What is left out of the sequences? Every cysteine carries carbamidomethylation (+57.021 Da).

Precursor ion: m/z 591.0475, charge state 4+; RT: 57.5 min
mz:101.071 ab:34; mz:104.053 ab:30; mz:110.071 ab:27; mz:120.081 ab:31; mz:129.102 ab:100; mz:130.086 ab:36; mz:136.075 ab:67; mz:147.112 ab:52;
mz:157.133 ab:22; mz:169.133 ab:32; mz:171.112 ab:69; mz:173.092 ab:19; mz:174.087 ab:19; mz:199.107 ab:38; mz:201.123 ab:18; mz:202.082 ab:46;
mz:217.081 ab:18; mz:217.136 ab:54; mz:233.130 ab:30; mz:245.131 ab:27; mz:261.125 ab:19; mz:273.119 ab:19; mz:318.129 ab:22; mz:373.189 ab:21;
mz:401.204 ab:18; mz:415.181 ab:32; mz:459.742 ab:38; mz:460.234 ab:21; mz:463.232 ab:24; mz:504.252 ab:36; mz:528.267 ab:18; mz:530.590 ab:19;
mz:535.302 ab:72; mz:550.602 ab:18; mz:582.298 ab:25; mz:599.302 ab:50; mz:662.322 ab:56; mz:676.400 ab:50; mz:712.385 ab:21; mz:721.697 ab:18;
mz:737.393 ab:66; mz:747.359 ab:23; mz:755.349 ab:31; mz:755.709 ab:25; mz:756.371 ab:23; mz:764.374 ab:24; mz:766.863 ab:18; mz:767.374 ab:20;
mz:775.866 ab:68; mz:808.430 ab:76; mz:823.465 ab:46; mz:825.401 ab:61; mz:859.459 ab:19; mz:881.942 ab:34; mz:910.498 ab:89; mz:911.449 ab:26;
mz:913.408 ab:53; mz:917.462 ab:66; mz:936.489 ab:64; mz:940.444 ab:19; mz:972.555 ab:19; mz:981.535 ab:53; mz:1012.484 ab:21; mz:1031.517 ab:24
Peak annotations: [(104.053, "imm M"), (110.071, "imm H"), (129.102, "y1-H2O"), (130.086, "y1-NH3"), (136.075, "imm Y"), (147.112, "y1"), (171.112, "a2"), (199.107, "b2"), (261.125, "y2-NH3"), (318.129, "int(TTD)"), (401.204, "int(TDIA)"), (415.181, "b4"), (463.232, "y4"), (528.267, "b5"), (550.602, "y15^3"), (599.302, "b6"), (712.385, "b7"), (721.697, "y20^3"), (747.359, "y13^2"), (766.863, "y14-H2O^2"), (775.866, "y14^2"), (825.401, "y15^2"), (881.942, "y16^2"), (913.408, "y8"), (917.462, "y17^2"), (1012.484, "y9"), (1031.517, "y19^2")]
Sequences that fit: {"PTTDIAIVGHTDKVGTYEANMK": "99%"}
Mods: none
Formula: C102H165N27O35S
Error: -3.1 ppm
Share of listed intensity explained: 44%
Bond coverage: 12 of 21
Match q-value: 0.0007
Precursor neutral mass: 2360.161 Da
Peptide ends: one end was not made by the enzyme
Stretches of unproven order: P1-T2, H10-K13, G15-E18, A19-M21

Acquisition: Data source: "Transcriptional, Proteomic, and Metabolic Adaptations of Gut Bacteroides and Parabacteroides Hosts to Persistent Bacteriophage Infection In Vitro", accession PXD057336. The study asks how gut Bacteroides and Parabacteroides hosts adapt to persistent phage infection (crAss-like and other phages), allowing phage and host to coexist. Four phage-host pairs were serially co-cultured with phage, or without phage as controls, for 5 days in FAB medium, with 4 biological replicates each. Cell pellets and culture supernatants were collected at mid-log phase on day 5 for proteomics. The digesting enzyme was trypsin. MS2 spectra: HCD, acquired on Orbitrap Exploris 480.